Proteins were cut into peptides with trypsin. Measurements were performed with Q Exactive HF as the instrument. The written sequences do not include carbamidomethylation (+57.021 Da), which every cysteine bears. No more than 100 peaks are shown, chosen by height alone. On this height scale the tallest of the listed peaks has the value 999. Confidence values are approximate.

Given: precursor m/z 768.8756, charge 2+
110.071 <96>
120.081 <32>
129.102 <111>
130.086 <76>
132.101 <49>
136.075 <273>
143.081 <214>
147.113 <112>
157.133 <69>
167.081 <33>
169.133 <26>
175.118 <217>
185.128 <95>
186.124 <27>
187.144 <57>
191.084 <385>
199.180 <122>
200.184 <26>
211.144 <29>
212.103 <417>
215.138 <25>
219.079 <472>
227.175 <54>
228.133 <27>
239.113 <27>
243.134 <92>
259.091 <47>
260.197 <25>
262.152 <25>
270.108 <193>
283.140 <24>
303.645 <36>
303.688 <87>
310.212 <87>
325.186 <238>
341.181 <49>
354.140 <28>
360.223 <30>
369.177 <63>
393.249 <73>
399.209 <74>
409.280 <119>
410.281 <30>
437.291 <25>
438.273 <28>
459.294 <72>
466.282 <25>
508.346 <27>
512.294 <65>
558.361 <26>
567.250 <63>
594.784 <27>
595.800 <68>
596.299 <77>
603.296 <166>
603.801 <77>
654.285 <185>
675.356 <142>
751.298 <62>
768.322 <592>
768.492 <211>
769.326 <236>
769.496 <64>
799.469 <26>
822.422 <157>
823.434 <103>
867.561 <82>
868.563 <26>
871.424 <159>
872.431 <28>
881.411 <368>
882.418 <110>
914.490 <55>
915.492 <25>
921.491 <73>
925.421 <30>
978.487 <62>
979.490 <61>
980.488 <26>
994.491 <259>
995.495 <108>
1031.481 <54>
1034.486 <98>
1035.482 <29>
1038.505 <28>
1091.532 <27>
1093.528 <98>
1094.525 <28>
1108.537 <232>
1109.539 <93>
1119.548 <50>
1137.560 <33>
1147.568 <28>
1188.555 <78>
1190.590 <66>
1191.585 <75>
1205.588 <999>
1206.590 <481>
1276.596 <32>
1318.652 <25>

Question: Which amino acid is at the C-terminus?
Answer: It is arginine (R).

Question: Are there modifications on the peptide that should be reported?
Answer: Nope.

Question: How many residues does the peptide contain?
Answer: 13 amino acid residues.

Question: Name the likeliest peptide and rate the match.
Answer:
#1 SMIPNLLNSNYDR - 99%

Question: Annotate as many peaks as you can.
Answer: 136.08 Y immonium; 175.12 y1+; 191.08 a2+; 199.18 internal LL-CO; 200.18 internal LL-CO 13C; 211.14 internal IP; 212.10 internal PN; 219.08 b2+; 227.18 internal LL; 228.13 internal NL; 325.19 internal IPN; 438.27 internal IPNL; 567.25 y4+; 594.78 y10-NH3++; 603.30 y10++; 603.80 y10++ 13C; 654.29 y5+; 751.30 y6-NH3+; 881.41 y7+; 882.42 y7+ 13C; 994.49 y8+; 995.50 y8+ 13C; 1108.54 y9+; 1109.54 y9+ 13C; 1188.56 y10-NH3+; 1205.59 y10+; 1206.59 y10+ 13C
Likely co-fragmented peptide: ALEQNLVPIVVVNK, charge 2, m/z 768.46; its peaks: 147.11 y1+; 185.13 b2+; 360.22 y3+; 459.29 y4+; 558.36 y5+; 768.49 y7+; 867.56 y8+